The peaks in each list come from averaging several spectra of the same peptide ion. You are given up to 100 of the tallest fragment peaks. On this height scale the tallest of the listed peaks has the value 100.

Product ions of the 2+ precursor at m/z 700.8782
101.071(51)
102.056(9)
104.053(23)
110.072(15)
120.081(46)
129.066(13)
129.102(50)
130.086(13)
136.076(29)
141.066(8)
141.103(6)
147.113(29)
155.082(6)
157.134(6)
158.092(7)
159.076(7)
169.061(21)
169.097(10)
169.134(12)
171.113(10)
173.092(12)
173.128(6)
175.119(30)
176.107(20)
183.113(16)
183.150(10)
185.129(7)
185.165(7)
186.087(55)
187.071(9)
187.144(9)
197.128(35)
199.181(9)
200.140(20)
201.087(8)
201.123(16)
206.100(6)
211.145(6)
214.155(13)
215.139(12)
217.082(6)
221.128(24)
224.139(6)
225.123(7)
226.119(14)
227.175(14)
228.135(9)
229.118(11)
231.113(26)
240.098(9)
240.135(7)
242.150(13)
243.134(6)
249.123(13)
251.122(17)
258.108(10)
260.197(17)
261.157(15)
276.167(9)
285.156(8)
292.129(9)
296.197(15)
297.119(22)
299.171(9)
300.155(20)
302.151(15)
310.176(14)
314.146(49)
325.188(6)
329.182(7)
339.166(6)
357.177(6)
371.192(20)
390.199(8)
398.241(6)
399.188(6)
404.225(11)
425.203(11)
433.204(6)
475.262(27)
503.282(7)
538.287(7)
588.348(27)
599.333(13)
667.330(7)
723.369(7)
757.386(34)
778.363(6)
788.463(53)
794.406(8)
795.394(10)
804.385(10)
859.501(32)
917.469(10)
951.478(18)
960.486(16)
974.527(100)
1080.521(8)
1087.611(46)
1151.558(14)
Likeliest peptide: GQQLN(deam)ASIIAQTR (very high)
Formula: C58H101N19O21
Explained intensity: 36%
Backbone bonds with an ion: 10 of 12
Order not shown by the fragments: G1-Q2, S7-I8
Assigned peaks: 101.071: immonium Q, 158.092: a2, 169.061: b2-NH3, 175.119: y1, 186.087: b2, 276.167: y2, 297.119: b3-NH3, 300.155: LN(deam)A internal, 314.146: b3, 357.177: QLN(deam) internal, 404.225: y3, 475.262: y4, 588.348: y5, 599.333: y11-H2O++, 788.463: y7, 795.394: b8-H2O, 859.501: y8, 974.527: y9, 1087.611: y10

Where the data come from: The material is from Escherichia coli. The experiment used HCD for fragmentation.